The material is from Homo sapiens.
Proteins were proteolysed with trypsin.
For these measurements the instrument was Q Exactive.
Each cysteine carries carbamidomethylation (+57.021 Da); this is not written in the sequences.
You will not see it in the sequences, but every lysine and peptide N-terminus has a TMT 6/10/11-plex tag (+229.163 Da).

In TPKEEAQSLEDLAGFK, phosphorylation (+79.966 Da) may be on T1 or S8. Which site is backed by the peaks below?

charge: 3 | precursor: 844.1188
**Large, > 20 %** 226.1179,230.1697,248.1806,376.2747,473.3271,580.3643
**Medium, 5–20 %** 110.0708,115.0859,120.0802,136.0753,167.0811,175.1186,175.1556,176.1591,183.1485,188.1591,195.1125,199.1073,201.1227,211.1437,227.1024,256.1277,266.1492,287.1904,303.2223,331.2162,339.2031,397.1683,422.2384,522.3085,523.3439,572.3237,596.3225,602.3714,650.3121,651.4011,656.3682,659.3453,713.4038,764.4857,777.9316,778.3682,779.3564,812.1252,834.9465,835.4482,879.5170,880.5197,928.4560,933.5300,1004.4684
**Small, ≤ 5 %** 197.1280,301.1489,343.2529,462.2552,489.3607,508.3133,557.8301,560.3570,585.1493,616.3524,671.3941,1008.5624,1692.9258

It is S8, and not T1, that fits b1 at 331.2162, b5^2+ at 522.3085 and b6^2+ at 557.8301. The site is S8, that is, TPKEEAQS[Phospho]LEDLAGFK.

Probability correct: 0.99
Fragment ions:
m/z 376.2747: y1
m/z 523.3439: y2
m/z 580.3643: y3
m/z 651.4011: y4
m/z 764.4857: y5
m/z 879.5170: y6
m/z 1008.5624: y7
m/z 331.2162: b1
m/z 522.3085: b5^2+
m/z 557.8301: b6^2+
m/z 656.3682: b8-H3PO4^2+
m/z 834.9465: b11-H3PO4^2+
m/z 303.2223: a1
m/z 616.3524: internal KEE
m/z 713.4038: internal PKEE
m/z 120.0802: immonium F
m/z 230.1697: cleaved tag
m/z 835.4482: b11-H3PO4^2+ isotope
m/z 880.5197: y6 isotope